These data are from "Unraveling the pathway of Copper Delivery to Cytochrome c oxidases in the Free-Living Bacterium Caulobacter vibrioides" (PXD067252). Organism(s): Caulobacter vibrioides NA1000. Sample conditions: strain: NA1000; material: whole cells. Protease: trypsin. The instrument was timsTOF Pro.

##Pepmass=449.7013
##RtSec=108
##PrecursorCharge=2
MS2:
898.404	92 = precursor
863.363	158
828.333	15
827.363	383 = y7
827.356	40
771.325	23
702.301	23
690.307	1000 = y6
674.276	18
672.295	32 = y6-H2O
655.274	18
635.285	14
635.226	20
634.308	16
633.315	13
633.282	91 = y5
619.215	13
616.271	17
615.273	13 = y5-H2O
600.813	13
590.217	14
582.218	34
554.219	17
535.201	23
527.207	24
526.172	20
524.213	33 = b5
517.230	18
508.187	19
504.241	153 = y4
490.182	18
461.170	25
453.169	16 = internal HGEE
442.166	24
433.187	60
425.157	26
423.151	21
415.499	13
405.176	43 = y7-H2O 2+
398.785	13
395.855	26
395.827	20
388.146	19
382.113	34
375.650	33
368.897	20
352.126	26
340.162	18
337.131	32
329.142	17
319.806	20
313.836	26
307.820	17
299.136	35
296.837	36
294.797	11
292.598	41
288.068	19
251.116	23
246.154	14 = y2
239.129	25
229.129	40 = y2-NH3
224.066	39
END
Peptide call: AHGEEEAR (0.90)
Mods: none | Monoisotopic mass: 897.3941 Da | Protein match: Tyrosine--tRNA ligase (tyrS, B8GWL9) | Location: 313-320 | Termini: one end was not made by the enzyme | Residues the ladder does not order: A7-R8